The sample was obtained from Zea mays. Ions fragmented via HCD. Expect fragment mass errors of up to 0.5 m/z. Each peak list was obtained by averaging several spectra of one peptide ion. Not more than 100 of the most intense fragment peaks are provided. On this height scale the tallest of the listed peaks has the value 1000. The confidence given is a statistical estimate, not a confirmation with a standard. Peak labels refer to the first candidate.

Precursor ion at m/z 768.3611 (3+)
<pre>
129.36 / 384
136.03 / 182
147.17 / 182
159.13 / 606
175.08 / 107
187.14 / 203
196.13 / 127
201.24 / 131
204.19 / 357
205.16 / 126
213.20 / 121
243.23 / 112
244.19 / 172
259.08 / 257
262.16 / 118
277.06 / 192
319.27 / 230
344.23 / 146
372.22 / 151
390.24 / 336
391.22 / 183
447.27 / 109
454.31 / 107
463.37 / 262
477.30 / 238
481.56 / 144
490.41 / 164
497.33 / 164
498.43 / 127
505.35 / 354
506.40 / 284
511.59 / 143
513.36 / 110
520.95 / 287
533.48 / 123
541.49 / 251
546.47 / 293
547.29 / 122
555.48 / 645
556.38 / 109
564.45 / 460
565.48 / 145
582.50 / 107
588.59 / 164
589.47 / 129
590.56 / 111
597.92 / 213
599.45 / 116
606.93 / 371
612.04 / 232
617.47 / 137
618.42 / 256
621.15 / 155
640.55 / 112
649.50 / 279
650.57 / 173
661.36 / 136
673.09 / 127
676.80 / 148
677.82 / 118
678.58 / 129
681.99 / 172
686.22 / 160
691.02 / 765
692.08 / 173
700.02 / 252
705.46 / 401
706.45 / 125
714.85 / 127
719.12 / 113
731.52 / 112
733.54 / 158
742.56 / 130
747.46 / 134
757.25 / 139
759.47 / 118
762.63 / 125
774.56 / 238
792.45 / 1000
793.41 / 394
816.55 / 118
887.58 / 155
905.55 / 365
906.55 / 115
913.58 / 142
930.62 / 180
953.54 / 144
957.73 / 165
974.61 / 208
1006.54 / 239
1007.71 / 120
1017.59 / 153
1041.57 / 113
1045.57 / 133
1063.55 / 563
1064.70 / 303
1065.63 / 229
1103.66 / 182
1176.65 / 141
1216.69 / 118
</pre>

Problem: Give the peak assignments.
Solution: 147.17: y1 +K | 204.19: y2 +G | 319.27: y3 +D | 390.24: y4 +A | 505.35: y5 +D | 618.42: y6 +I | 705.46: y7 +S | 792.45: y8 +S | 905.55: y9 +I | 1006.54: y10 +T | 1063.55: y11 +G | 1176.65: y12 +I | 913.58: y18^2+ | 953.54: b8 | 477.30: b8^2+ | 520.95: b9^2+ +S | 564.45: b10^2+ +S | 649.50: b12^2+ +IG | 700.02: b13^2+ +T | 957.73: b18^2+ | 372.22: y4-H2O | 691.02: b13-H2O^2+ | 187.14: b2-H2O or y2-NH3 | 762.63: p-H2O^3+ | 159.13: W immonium | 706.45: y7 isotope | 793.41: y8 isotope | 906.55: y9 isotope | 1007.71: y10 isotope | 1064.70: y11 isotope

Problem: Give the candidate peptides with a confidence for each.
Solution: FGWSNHSHSSIGTISSIDADGK
Conf.: firm